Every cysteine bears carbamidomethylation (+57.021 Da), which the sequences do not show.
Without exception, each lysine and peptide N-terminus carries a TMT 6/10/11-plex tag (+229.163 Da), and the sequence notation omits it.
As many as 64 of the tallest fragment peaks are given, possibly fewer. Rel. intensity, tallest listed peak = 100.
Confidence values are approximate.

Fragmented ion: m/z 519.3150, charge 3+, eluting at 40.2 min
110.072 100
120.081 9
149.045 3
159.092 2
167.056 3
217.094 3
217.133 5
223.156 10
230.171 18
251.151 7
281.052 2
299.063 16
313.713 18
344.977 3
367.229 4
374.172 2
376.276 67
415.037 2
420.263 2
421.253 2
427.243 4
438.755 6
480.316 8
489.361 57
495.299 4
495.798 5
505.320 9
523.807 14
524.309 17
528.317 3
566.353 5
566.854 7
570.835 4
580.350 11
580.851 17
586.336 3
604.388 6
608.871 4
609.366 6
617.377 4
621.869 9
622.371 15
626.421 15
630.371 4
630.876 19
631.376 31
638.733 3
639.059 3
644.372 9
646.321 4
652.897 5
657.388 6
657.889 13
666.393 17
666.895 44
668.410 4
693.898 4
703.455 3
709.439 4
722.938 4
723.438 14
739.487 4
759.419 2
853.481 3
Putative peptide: HIPFEVVEK, 99%
Chemical formula: C68[13C]8H120N14[15N]2O18 | Precursor mass error: +3.6 ppm | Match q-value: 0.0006 | Protein's organism: Rattus norvegicus | Precursor neutral mass: 1554.923 Da
Identified fragments:
- Imm-H, 110.072
- Imm-F, 120.081
- whole tag, 230.171
- b1, 367.229
- PFE internal, 374.172
- y1, 376.276
- b5²⁺, 427.243
- b2, 480.316
- y2, 505.320
- y3, 604.388
- y4, 703.455
- b5, 853.481

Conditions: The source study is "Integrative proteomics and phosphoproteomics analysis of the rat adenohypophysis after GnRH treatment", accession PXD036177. The sample derives from Rattus norvegicus. Sample conditions: material: adenohypophysis; multiplexed conditions: negative control and GnRH (gonadorelin) treated. Digested with trypsin. For these measurements the instrument was Q Exactive HF and fragmentation was done by HCD.